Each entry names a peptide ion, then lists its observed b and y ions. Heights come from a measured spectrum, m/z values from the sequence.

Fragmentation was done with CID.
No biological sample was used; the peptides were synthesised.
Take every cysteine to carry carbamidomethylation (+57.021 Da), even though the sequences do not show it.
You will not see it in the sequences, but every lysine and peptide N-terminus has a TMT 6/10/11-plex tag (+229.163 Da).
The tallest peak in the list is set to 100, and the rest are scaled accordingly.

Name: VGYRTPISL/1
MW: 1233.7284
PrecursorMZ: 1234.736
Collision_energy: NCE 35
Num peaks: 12
386.260 10 b2
429.271 4 y4
530.318 5 y5
549.323 35 b3
686.420 9 y6
705.424 100 b4
806.472 49 b5
849.483 11 y7
903.525 4 b6
906.504 21 y8
1016.609 32 b7
1103.641 95 b8

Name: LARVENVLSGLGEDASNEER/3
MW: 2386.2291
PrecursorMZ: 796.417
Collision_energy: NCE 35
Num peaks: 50
285.700 2 b3++
304.162 12 y2
343.254 6 b1
399.755 11 b5++
414.291 3 b2
433.204 2 y3
456.777 15 b6++
475.197 1 y8++
506.311 21 b7++
547.247 3 y4
560.249 2 y10++
562.853 31 b8++
570.393 3 b3
588.760 2 y11++
606.369 20 b9++
632.276 2 y12++
634.279 13 y5
634.880 56 b10++
669.461 3 b4
688.818 5 y13++
691.422 47 b11++
705.316 67 y6
719.933 28 b12++
738.352 1 y14++
784.454 21 b13++
798.503 3 b5
820.343 22 y7
841.967 100 b14++
877.486 14 b15++
912.546 10 b6
921.002 8 b16++
949.386 13 y8
978.023 5 b17++
987.480 2 y18++
1006.407 54 y9
1011.615 11 b7
1022.998 8 y19++
1042.545 32 b18++
1107.066 14 b19++
1119.491 8 y10
1124.699 10 b8
1176.513 14 y11
1211.731 5 b9
1263.545 22 y12
1268.752 7 b10
1376.629 5 y13
1381.836 2 b11
1438.858 1 b12
1475.697 1 y14
1589.740 3 y15

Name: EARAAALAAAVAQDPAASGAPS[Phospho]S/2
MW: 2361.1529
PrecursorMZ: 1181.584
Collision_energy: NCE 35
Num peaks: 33
612.867 1 b11++
656.229 2 y7
712.415 4 b13++
727.266 9 y8
728.425 3 b5
769.928 27 b14++
799.462 3 b6
824.319 15 y9
853.973 5 b16++
889.492 13 b17++
912.546 7 b7
933.008 12 b18++
939.346 5 y10
961.518 12 b19++
966.962 10 y21++
983.584 19 b8
997.037 100 b20++
1002.481 2 y22++
1045.563 2 b21++
1054.621 9 b9
1067.404 9 y11
1125.658 33 b10
1129.062 6 b22++
1138.441 7 y12
1224.726 27 b11
1295.763 17 b12
1379.584 2 y15
1423.822 10 b13
1538.849 89 b14
1634.742 1 y18
1706.939 2 b16
1777.976 4 b17
1993.066 3 b20

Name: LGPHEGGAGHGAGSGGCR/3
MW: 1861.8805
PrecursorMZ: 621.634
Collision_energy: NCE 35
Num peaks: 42
317.697 12 b4++
343.254 6 b1
382.219 15 b5++
392.171 2 y3
400.276 11 b2
410.729 6 b6++
429.685 34 y9++
439.240 30 b7++
449.193 7 y4
458.196 6 y10++
474.759 30 b8++
493.715 4 y11++
497.328 10 b3
503.269 30 b9++
522.225 8 y12++
536.225 8 y5
550.736 31 y13++
571.799 58 b10++
593.246 34 y6
600.310 60 b11++
634.387 17 b4
635.828 15 b12++
664.283 35 y7
683.787 4 y15++
707.855 1 b14++
721.305 100 y8
732.313 7 y16++
736.366 2 b15++
760.824 12 y17++
763.430 26 b5
764.876 11 b16++
820.451 6 b6
844.892 7 b17++
858.364 13 y9
877.473 7 b7
915.385 19 y10
948.510 15 b8
986.422 3 y11
1005.531 26 b9
1043.444 3 y12
1100.465 8 y13
1229.508 2 y14

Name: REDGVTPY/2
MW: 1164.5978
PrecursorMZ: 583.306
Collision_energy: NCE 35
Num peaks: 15
182.081 1 y1
279.134 100 y2
344.185 13 b4++
380.182 34 y3
386.271 8 b1
393.719 14 b5++
444.243 40 b6++
492.769 19 b7++
515.314 7 b2
536.271 4 y5
630.341 45 b3
651.298 2 y6
687.362 6 b4
786.431 26 b5
887.478 44 b6

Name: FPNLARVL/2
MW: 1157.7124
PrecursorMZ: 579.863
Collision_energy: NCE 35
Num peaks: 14
229.658 31 y4++
231.170 5 y2
377.239 52 b1
387.271 5 y3
458.309 3 y4
464.782 56 b6++
474.291 10 b2
514.316 23 b7++
571.393 9 y5
588.334 10 b3
685.436 2 y6
701.418 14 b4
772.456 11 b5
782.488 100 y7

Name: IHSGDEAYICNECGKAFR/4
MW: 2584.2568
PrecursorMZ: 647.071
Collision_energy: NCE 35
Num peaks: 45
240.660 2 b2++
284.176 3 b3++
312.687 3 b4++
322.187 1 y2
343.254 5 b1
370.200 47 b5++
393.224 1 y3
404.256 4 y5++
434.722 42 b6++
457.555 3 y9+++
470.240 95 b7++
480.313 15 b2
484.271 11 y6++
495.250 5 y10+++
548.792 5 y7++
549.604 11 y11+++
551.772 48 b8++
567.345 3 b3
573.283 2 y12+++
605.814 15 y8++
608.314 9 b9++
616.297 3 y13+++
624.367 4 b4
685.829 69 y9++
688.329 3 b10++
702.658 2 y16+++
731.687 2 b15+++
739.394 5 b5
742.371 96 y10++
745.351 2 b11++
748.344 1 y17+++
750.482 1 y4
755.366 2 b16+++
804.389 2 b17+++
809.872 3 b12++
823.903 100 y11++
859.421 42 y12++
868.436 4 b6
923.943 19 y13++
939.473 12 b7
981.456 7 y14++
1009.967 5 y15++
1053.483 2 y16++
1102.537 5 b8
1215.621 2 b9

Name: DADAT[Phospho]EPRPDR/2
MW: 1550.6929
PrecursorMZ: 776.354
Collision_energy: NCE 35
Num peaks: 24
290.146 3 y2
320.680 2 y5++
345.197 23 b1
385.201 2 y6++
387.199 7 y3
416.234 5 b2
475.708 3 y7++
511.227 2 y8++
531.261 100 b3
543.300 1 y4
568.740 1 y9++
602.298 17 b4
604.259 11 y10++
631.784 5 b9++
640.353 55 y5
689.298 14 b10++
912.355 15 b6
950.409 3 y7
1021.446 50 y8
1136.473 2 y9
1165.509 5 b8
1207.510 18 y10
1262.562 3 b9
1377.589 34 b10

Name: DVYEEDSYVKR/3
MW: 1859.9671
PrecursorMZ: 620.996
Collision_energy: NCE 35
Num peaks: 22
175.119 1 y1
316.226 1 y3++
345.197 7 b1
397.758 3 y4++
441.274 100 y5++
444.266 6 b2
498.787 20 y6++
532.377 3 y2
563.309 26 y7++
607.329 11 b3
627.830 1 y8++
631.445 1 y3
709.362 11 y9++
736.371 15 b4
758.896 17 y10++
794.509 2 y4
843.935 16 b10++
865.414 11 b5
881.541 2 y5
980.441 40 b6
996.568 1 y6
1067.473 5 b7

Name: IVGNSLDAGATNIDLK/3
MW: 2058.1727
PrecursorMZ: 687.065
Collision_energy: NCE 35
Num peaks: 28
343.254 11 b1
359.239 6 y4++
376.276 43 y1
416.260 6 y5++
442.323 11 b2
466.784 4 y6++
489.360 21 y2
499.344 6 b3
502.303 4 y7++
530.814 4 y8++
566.332 6 y9++
604.387 100 y3
613.387 11 b4
623.846 15 y10++
680.388 8 y11++
700.419 11 b5
717.471 23 y4
780.925 2 y13++
813.503 15 b6
831.514 23 y5
858.970 6 y15++
928.530 11 b7
932.561 11 y6
999.567 15 b8
1056.589 8 b9
1060.620 6 y8
1127.626 11 b10
1228.673 6 b11

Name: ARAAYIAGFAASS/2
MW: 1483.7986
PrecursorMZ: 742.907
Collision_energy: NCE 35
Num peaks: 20
301.207 1 b1
438.269 2 b6++
473.787 5 b7++
502.298 13 b8++
528.346 1 b3
575.832 48 b9++
592.807 1 y12++
599.383 3 b4
610.283 3 y7
611.351 100 b10++
646.869 92 b11++
690.385 56 b12++
723.367 1 y8
762.446 4 b5
875.530 8 b6
946.567 9 b7
1003.589 8 b8
1150.657 7 b9
1221.694 6 b10
1292.731 3 b11

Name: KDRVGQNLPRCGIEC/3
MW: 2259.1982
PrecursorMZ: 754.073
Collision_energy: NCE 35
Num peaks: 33
294.218 3 b1++
351.731 16 b2++
421.175 3 y3
429.782 6 b3++
479.316 3 b4++
507.827 4 b5++
571.856 7 b6++
587.428 9 b1
623.787 3 y10++
628.877 39 b7++
638.227 6 y5
652.298 9 y11++
685.419 100 b8++
701.832 43 y12++
702.455 62 b2
733.946 52 b9++
779.883 83 y13++
794.328 7 y6
811.996 12 b10++
837.396 6 y14++
858.556 3 b3
891.381 28 y7
892.012 10 b11++
920.522 4 b12++
977.064 6 b13++
1004.465 13 y8
1014.646 4 b5
1041.586 10 b14++
1118.508 4 y9
1303.588 4 y11
1369.832 1 b8
1402.657 4 y12
1558.758 1 y13